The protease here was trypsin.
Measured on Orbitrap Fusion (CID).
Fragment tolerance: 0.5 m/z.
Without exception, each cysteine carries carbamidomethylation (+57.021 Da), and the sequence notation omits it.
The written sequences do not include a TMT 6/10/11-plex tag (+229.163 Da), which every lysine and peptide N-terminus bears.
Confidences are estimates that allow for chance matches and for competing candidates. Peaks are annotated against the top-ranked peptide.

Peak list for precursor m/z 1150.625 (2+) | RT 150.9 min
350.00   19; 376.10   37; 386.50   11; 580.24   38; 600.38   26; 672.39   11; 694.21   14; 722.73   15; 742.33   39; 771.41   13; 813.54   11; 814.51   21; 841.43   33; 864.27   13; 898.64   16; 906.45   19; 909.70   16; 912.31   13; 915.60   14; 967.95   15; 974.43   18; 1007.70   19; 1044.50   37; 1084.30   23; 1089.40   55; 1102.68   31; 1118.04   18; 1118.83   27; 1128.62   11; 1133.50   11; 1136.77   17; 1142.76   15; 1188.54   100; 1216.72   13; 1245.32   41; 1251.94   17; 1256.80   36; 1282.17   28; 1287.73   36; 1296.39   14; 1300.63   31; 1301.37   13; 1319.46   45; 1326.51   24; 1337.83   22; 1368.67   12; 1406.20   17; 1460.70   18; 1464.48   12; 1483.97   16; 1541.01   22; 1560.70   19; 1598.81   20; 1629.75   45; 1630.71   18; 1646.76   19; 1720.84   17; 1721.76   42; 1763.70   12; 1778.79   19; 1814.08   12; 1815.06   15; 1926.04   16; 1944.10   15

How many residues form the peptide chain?
A total of 16 residues.

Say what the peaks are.
376.10 [y(1)], 580.24 [y(3)], 600.38 [b(3)], 742.33 [b(5)], 841.43 [b(6)], 906.45 [y(6)], 1007.70 [y(7)], 1629.75 [y(12)], 1630.71 [y(12)+i], 1720.84 [b(13)]

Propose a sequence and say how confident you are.
1. QELAAVCYETNVLGFK [very strong, 99%]

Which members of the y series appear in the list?
y1, y3, y6, y7 and y12.